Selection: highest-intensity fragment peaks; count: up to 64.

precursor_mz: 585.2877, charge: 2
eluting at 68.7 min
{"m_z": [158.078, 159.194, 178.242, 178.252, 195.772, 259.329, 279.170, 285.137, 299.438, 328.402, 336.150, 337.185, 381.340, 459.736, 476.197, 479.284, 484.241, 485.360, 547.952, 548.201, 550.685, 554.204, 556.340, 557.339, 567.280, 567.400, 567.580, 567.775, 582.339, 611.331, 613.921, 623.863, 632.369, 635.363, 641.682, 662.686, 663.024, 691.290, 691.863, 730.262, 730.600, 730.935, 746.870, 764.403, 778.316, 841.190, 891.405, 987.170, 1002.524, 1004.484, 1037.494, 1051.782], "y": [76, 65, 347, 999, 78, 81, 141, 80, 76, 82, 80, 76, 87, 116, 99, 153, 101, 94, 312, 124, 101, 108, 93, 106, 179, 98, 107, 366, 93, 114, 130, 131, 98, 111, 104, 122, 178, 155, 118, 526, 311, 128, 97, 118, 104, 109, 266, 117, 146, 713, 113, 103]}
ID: AESSTSQSLLF
Probability correct: 0.99
Competing matches: none close
Molecular formula: C50H80N12O20 | Error: -0.3 ppm | Intensity explained: 19% | Backbone bonds with an ion: 5 of 10 | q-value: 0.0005 | Taxon: Homo sapiens | Order not fixed by the main ion series: A1-T5, S6-Q7
Explained peaks:
y2: 279.17
y4: 479.28
b5: 476.20
b7: 691.29
b8: 778.32
b9: 891.41
b10: 1004.48

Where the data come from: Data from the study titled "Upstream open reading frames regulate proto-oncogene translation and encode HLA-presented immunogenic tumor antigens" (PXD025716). In terms of species, the sample is from Homo sapiens. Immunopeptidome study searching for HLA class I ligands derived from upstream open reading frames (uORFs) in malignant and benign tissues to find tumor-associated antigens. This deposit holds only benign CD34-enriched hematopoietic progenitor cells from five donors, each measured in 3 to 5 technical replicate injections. Recorded for this sample: material: CD34-enriched hematopoietic progenitor cells from mobilized blood; clinical group: benign (no hematological malignancy); extract: HLA class I peptides (W6/32 immunoaffinity); method: nano-LC-MS/MS, Orbitrap Fusion Lumos, CID, positive. Peptides analyzed as is, no protease digest. The method of fragmentation was CID.